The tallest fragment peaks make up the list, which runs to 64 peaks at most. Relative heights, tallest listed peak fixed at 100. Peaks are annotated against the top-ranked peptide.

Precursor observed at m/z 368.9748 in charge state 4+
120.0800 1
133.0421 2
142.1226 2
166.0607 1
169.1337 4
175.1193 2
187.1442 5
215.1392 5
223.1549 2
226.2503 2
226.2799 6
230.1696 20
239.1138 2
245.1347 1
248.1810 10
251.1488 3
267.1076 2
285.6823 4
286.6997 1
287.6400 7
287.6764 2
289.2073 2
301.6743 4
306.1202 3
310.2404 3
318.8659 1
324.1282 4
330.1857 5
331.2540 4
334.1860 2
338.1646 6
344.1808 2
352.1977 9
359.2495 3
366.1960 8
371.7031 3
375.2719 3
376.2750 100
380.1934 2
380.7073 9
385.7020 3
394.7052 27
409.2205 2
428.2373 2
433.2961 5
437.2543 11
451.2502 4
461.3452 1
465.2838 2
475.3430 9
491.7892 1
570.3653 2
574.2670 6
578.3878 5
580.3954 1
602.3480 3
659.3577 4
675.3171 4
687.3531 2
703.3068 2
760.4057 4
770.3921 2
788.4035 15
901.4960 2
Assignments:
* 187.1442 = a2
* 215.1392 = b2
* 223.1549 = internal HL-CO
* 230.1696 = tag ion
* 239.1138 = internal TH
* 251.1488 = internal HL
* 267.1076 = internal HE
* 286.6997 = y3²⁺
* 301.6743 = b5²⁺
* 306.1202 = internal HEG-H2O
* 324.1282 = internal HEG
* 334.1860 = b3-H2O
* 352.1977 = b3
* 359.2495 = y1-NH3
* 366.1960 = b6²⁺
* 376.2750 = y1
* 380.1934 = internal LHE
* 385.7020 = b7-H2O²⁺
* 394.7052 = b7²⁺
* 451.2502 = b8²⁺
* 465.2838 = b4
* 475.3430 = y2
* 602.3480 = b5
* 760.4057 = a7
* 770.3921 = b7-H2O
* 788.4035 = b7
* 901.4960 = b8
Putative peptide: LTHLHEGLPVK[+229.1629]
Assignment confidence: almost certain
PTMs: a TMT 6/10/11-plex tag on K11
Precursor mass error: -0.9 ppm
Explained intensity: 65%
Protein: Procollagen-lysine,2-oxoglutarate 5-dioxygenase 2 (PLOD2, O00469)
Protein positions: 714-724
Species: Homo sapiens
Precursor neutral mass: 1471.870 Da

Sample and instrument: The origin of the sample is Homo sapiens. Experimental condition: strain: SaOS-2; material: osteosarcoma cells; tmt mix: MST4 overexpression and empty vector control, three replicates each. Protease used: trypsin. Note that the data were acquired on Orbitrap Fusion with HCD fragmentation.